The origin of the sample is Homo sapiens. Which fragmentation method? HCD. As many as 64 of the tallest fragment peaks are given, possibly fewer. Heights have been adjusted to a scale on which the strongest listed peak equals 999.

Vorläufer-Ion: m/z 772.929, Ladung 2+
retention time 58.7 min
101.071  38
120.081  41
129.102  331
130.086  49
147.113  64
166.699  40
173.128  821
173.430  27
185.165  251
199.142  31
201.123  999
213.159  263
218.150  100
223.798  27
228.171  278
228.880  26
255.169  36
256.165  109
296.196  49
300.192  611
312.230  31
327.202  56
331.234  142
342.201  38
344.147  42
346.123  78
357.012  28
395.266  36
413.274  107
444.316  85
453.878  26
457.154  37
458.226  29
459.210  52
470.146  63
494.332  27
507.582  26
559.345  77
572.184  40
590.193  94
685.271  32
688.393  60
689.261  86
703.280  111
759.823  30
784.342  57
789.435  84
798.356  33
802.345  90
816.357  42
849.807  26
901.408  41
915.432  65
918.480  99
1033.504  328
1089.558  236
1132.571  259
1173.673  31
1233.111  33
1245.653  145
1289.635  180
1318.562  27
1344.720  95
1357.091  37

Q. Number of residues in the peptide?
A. 14 amino acid residues.

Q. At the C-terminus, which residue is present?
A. Lysine, symbol K.

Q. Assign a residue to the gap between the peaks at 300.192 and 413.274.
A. The spacing comes out at 113.082. That corresponds to leucine or isoleucine (L/I), residue mass 113.084.

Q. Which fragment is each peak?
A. 201.123 -> b2 | 173.128 -> a2 | 300.192 -> b3 | 129.102 -> y1-H2O | 1033.504 -> y9 | 213.159 -> internal VL | 1132.571 -> y10 | 185.165 -> internal VL-CO | 1245.653 -> y11 | 331.234 -> y3 | 413.274 -> b4 | 218.150 -> y2 | 918.480 -> y8 | 1344.720 -> y12 | 444.316 -> y4 | 789.435 -> y7 | 346.123 -> internal DQ[Deamidated]T | 559.345 -> y5 | 147.113 -> y1 | 688.393 -> y6 | 459.210 -> internal TEDI | 130.086 -> y1-NH3 | 344.147 -> internal VDQ[Deamidated] | 342.201 -> internal DIL | 395.266 -> b4-H2O | 312.230 -> internal VVL | 199.142 -> internal VV | 494.332 -> b5-H2O

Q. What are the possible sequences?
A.
  TVVLVDQ[Deamidated]TEDILAK - near certain